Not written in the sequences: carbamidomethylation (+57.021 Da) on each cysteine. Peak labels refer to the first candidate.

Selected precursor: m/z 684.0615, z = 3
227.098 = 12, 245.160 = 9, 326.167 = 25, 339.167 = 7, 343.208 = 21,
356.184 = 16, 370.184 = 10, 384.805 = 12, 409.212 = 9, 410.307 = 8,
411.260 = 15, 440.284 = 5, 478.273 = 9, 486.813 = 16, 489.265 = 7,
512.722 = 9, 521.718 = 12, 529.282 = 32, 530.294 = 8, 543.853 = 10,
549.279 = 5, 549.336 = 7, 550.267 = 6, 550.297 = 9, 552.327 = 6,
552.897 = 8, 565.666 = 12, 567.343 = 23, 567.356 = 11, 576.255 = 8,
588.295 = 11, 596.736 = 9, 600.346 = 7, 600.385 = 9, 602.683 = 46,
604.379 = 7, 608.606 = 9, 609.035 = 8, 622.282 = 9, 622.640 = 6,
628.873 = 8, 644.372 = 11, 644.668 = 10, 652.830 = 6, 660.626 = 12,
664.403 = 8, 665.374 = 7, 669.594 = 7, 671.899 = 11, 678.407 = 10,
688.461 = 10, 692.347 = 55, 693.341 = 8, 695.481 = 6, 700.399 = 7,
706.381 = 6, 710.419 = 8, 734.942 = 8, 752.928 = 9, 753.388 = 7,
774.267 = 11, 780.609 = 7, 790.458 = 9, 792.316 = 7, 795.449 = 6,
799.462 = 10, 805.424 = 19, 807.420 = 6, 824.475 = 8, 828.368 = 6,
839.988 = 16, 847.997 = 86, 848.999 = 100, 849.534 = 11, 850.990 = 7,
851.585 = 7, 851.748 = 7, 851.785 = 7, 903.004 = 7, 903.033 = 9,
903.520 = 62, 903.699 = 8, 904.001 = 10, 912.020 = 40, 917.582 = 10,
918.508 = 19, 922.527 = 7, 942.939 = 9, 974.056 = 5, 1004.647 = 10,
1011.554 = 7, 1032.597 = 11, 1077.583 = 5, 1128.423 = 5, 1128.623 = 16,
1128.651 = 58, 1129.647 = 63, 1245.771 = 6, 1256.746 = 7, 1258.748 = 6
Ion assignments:
343.208: y3 +APR
529.282: y4 +W
692.347: y5 +Y
805.424: y6 +L
918.508: y7 +L
1128.651: y9 +PL
1256.746: y10 +K
628.873: y10++
734.942: y12++ +VL
799.462: y13++ +E
847.997: y14++ +P
565.666: y14+++
912.020: y15++ +Q
356.184: b3 +NIQ
922.527: b8
1245.771: b11 +PLL
790.458: y13-H2O++
903.033: y15-H2O++
903.520: y15-NH3++
339.167: b3-NH3
752.928: b13-NH3++
326.167: int PEV
567.343: int PEVLK
1129.647: y9 isotope
ID: NIQPEVLKPLLLYWAPR
Probability correct: 0.99
Chemical formula: C99H156N24O23; Monoisotopic mass: 2049.1775 Da; Bonds covered: 11 of 16; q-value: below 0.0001; Stretches of unproven order: N1-I2, V6-L7, P9-L10, A15-R17

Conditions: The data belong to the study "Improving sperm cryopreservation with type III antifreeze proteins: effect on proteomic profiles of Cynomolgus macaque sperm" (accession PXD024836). Conditions of this sample: organism: Macaca fascicularis; material: sperm. The digestion used trypsin. Mass spectrometer: timsTOF Pro.